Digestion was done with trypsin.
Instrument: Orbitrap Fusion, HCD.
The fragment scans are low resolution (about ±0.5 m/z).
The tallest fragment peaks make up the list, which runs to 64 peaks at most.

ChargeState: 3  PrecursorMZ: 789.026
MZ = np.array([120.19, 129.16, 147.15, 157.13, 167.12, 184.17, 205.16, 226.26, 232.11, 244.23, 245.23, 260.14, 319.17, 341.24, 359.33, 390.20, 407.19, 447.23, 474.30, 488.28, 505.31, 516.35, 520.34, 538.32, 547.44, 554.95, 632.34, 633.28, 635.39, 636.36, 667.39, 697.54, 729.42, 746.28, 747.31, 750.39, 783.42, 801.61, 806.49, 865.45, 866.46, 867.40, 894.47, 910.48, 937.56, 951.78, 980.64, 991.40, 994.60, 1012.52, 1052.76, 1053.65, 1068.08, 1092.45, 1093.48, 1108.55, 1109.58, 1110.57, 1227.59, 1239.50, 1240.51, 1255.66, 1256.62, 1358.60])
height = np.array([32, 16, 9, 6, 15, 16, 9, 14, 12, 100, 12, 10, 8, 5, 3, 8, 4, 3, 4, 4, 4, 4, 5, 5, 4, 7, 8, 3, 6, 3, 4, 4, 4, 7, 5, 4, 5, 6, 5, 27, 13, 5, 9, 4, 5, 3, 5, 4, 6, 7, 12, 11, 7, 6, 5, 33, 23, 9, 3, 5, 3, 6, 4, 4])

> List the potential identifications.
  QMFGNADMNTFPTFKFEDPK, 99%

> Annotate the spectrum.
120.19 [imm(F)]; 129.16 [y1-H2O]; 147.15 [y1]; 226.26 [y2-H2O]; 232.11 [a2]; 244.23 [y2]; 260.14 [b2]; 341.24 [y3-H2O]; 359.33 [y3]; 390.20 [b3-NH3]; 407.19 [b3]; 488.28 [y4]; 554.95 [y9^2]; 632.34 [b6-NH3]; 633.28 [b6-NH3+i]; 635.39 [y5]; 801.61 [y13^2]; 894.47 [y15^2]; 910.48 [y7]; 991.40 [b9-H2O]; 994.60 [y8-NH3]; 1092.45 [b10-H2O]; 1108.55 [y9]; 1109.58 [y9+i]; 1239.50 [b11-H2O]; 1255.66 [y10]; 1256.62 [y10+i]

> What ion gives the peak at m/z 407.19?
m/z 407.19 is identified as b3, representing the first 3 residues (QMF), charge 1+.

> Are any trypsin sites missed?
It contains 1, located after K15.

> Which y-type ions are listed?
y1, y2, y3, y4, y5, y7, y9, y10, y13 and y15.